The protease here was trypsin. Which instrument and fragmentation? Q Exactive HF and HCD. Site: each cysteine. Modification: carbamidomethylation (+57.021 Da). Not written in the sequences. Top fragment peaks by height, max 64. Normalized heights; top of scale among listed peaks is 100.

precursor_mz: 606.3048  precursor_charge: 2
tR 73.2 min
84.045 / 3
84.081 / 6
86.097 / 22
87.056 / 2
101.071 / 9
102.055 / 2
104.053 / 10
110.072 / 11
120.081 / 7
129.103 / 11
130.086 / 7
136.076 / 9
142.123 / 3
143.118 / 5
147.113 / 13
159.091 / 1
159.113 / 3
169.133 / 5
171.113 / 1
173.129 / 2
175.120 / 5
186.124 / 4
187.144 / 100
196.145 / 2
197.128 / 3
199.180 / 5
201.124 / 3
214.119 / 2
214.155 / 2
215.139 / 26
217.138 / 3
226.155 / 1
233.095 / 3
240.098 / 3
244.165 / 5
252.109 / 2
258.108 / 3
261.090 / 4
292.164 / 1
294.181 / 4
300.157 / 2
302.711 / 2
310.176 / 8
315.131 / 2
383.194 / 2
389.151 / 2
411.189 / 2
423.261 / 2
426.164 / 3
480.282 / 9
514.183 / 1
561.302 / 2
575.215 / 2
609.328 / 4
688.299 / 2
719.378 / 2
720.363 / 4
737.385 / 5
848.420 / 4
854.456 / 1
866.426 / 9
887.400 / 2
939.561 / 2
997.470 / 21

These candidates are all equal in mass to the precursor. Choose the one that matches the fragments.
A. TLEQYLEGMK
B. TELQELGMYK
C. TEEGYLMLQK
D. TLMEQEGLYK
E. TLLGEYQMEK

(D)

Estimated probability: 0.99
Marked peaks: 84.045 = E-H2O immonium, 84.081 = K-NH3 immonium, 86.097 = L/I immonium, 101.071 = Q immonium, 102.055 = E immonium, 104.053 = M immonium, 129.103 = y1-H2O, 130.086 = y1-NH3, 136.076 = Y immonium, 143.118 = GL-CO internal, 147.113 = y1, 171.113 = GL internal, 187.144 = a2, 197.128 = b2-H2O, 215.139 = b2, 233.095 = ME-CO internal, 240.098 = EQ-H2O internal, 258.108 = EQ internal, 261.090 = ME internal, 292.164 = y2-H2O, 300.157 = EGL internal, 310.176 = y2, 315.131 = QEG internal, 389.151 = MEQ internal, 423.261 = y3, 480.282 = y4, 609.328 = y5, 719.378 = y6-H2O, 720.363 = y6-NH3, 737.385 = y6, 848.420 = y7-H2O, 866.426 = y7, 997.470 = y8